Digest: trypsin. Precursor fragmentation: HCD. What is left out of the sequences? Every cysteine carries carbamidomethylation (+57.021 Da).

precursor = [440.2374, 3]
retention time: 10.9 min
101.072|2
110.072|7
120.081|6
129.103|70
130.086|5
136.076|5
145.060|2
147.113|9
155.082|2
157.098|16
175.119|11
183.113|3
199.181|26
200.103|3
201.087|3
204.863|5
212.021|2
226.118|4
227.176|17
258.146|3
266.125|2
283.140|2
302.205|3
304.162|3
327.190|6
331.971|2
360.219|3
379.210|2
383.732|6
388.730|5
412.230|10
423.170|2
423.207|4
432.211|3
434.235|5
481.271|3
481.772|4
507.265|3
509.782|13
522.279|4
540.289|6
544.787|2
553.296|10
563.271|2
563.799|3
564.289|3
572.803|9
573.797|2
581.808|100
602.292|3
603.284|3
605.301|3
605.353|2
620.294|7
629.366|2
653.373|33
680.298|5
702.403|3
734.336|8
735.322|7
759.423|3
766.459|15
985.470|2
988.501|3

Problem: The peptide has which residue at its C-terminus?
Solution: R, arginine.

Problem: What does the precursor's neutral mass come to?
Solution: 1317.690 Da, obtained as 3 × (m/z − 1.00728).

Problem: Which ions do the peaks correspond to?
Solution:
175.119 → y1 +R
360.219 → y6^2
388.730 → y7^2 +G
481.271 → y9^2 +GQ
509.782 → y10^2 +G
553.296 → y11^2 +S
581.808 → y12^2 +G
157.098 → b2 +GV
572.803 → b13^2
605.353 → y5-NH3
702.403 → y6-NH3
759.423 → y7-NH3
544.787 → y11-NH3^2
283.140 → b4-H2O
680.298 → b9-NH3
563.799 → b13-H2O^2
564.289 → b13-NH3^2
129.103 → a2
434.235 → precursor-H2O^3
145.060 → internal GS
155.082 → internal GP
101.072 → immonium Q
481.772 → y9^2+i

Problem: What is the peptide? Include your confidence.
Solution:
1. GVGSGGQGPPPPRR | 0.99